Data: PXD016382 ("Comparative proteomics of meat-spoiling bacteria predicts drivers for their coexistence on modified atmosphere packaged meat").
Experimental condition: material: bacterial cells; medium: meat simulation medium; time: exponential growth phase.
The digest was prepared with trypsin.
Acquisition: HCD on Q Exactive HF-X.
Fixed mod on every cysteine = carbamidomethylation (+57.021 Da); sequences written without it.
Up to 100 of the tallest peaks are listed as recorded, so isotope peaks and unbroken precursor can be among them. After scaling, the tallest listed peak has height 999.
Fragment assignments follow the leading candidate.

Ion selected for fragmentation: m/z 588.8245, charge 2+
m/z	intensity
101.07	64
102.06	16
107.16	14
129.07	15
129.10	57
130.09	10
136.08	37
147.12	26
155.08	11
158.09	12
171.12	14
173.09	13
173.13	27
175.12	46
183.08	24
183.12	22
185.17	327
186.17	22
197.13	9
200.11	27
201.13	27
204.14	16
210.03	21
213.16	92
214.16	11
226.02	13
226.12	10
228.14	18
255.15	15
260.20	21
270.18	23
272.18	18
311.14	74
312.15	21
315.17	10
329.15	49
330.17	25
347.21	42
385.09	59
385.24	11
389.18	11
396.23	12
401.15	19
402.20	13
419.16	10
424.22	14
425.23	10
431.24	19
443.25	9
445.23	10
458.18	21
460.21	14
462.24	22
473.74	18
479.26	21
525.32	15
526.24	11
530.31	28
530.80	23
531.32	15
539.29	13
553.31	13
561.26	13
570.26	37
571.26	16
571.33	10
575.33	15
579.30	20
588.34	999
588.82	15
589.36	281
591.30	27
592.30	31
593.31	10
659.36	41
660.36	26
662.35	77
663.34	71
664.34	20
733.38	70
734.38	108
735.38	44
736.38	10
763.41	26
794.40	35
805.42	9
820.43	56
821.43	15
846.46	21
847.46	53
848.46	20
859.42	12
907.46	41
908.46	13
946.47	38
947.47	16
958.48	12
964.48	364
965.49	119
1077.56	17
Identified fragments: 175.12 is y1; 347.21 is y3; 462.24 is y4; 575.33 is y5; 763.41 is y7; 820.43 is y8; 907.46 is y9; 964.48 is y10; 1077.56 is y11; 539.29 is y11++; 213.16 is b2; 270.18 is b3; 158.09 is y1-NH3; 402.20 is y8-NH3++; 445.23 is y9-H2O++; 946.47 is y10-H2O; 473.74 is y10-H2O++; 396.23 is b5-H2O; 185.17 is a2; 588.82 is precursor++; 155.08 is internal TA-H2O; 171.12 is internal IG; 173.09 is internal TA; 173.13 is internal SL-CO; 183.12 is internal SL-H2O; 201.13 is internal SL; 315.17 is internal IGSG; 186.17 is a2 M+1; 821.43 is y8 M+1; 908.46 is y9 M+1; 947.47 is y10-H2O M+1; 965.49 is y10 M+1
Top candidate: VIGSGTSLDTAR
Assignment confidence: confident
PTMs: none
Molecular formula: C48H85N15O19
Calculated mass: 1175.6146 Da
Mass error: +16.8 ppm
Intensity explained: 33%
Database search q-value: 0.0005
Neutral mass: 1175.634 Da
Order not shown by the fragments: T6-S7, T10-A11
Probably co-isolated: EAQIAASTMPR (2+, m/z 587.81): 272.18 is y2; 329.15 is b3; 591.30 is y5; 733.38 is y7; 846.46 is y8